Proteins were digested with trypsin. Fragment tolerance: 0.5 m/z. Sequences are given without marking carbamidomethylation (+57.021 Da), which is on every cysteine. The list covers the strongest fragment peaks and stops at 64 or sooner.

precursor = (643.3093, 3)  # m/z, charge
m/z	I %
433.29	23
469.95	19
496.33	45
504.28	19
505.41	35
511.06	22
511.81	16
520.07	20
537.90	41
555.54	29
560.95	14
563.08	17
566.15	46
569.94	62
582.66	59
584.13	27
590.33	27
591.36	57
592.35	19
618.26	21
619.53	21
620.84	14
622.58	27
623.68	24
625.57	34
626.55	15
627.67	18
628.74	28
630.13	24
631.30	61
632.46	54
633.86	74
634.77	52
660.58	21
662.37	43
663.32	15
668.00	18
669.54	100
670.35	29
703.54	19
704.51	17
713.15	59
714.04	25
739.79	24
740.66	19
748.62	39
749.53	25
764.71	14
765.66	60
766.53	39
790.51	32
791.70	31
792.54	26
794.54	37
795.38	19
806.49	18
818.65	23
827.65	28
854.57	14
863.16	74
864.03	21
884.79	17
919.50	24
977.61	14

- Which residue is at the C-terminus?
  Residue: lysine (K).

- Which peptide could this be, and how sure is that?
  NRPEPAEGSAEQASASAAGK
Certainty: almost certain

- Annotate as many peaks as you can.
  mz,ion
433.29,y(5)
469.95,b(9)^2
504.28,y(6)
505.41,b(10)^2
569.94,b(11)^2
591.36,y(7)
592.35,y(7) 13C
633.86,b(12)^2
662.37,y(8)
663.32,y(8) 13C
668.00,y(15)^2
669.54,b(13)^2
713.15,b(14)^2
748.62,b(15)^2
790.51,y(9)
794.54,b(7)
795.38,b(7) 13C
827.65,b(17)^2
863.16,b(18)^2
919.50,y(10)

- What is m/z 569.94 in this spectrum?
  That peak, m/z 569.94, is b(11)^2: the first 11 residues (NRPEPAEGSAE), charge 2+.

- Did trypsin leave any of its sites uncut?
  No site was missed.

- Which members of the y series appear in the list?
  y5, y6, y7, y8, y9, y10 and y15.

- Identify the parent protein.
  Uncharacterized protein (CHLRE_16g682750v5, A0A2K3CUY3), residues 318 to 337.